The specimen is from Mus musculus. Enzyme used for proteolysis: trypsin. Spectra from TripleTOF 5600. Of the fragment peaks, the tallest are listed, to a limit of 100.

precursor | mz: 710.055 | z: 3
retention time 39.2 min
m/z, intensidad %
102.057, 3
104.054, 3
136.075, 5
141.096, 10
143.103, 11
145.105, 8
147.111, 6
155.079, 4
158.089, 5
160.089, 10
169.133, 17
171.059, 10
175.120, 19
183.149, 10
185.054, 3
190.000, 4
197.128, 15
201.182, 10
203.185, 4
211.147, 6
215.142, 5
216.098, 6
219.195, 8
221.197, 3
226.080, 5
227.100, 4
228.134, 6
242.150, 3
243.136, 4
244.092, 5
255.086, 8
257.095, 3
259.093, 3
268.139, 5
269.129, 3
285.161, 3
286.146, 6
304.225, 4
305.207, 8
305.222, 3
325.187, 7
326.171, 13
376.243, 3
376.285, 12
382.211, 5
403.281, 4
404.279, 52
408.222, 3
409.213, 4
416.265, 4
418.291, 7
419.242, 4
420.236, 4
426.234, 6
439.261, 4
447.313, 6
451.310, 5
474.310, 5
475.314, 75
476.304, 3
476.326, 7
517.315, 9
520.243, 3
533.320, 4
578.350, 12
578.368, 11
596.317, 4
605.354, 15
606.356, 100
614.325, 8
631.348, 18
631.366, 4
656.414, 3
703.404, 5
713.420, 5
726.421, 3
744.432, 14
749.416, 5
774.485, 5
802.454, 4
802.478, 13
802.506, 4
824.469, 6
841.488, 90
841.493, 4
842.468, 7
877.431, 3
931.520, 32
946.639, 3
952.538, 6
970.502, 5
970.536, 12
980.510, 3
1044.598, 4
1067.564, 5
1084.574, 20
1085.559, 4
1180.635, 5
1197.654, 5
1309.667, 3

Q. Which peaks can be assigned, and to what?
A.
m/z 104.054: immonium M
m/z 158.089: y1-17
m/z 169.133: PV-28 internal
m/z 175.120: y1
m/z 197.128: PV internal
m/z 216.098: NT internal
m/z 226.080: NE-18 internal
m/z 227.100: EP internal
m/z 228.134: LN internal
m/z 242.150: LQ internal
m/z 244.092: NE internal
m/z 286.146: y2-17
m/z 325.187: PLN internal
m/z 326.171: PVE internal
m/z 376.285: a1
m/z 404.279: b1
m/z 416.265: y3
m/z 426.234: PLNT internal
m/z 475.314: b2
m/z 517.315: y4
m/z 578.368: a3
m/z 606.356: b3
m/z 614.325: y5-17
m/z 631.348: y5
m/z 703.404: b4
m/z 726.421: y6-18
m/z 744.432: y6
m/z 774.485: a5
m/z 802.478: b5
m/z 824.469: y7-17
m/z 841.488: y7
m/z 931.520: b6
m/z 970.536: y8
m/z 1044.598: b7
m/z 1067.564: y9-17
m/z 1084.574: y9
m/z 1180.635: y10-17
m/z 1197.654: y10
m/z 1309.667: y11-17

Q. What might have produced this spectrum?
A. [+304.2054]-VAMPVELNEPLNTLQR (90%)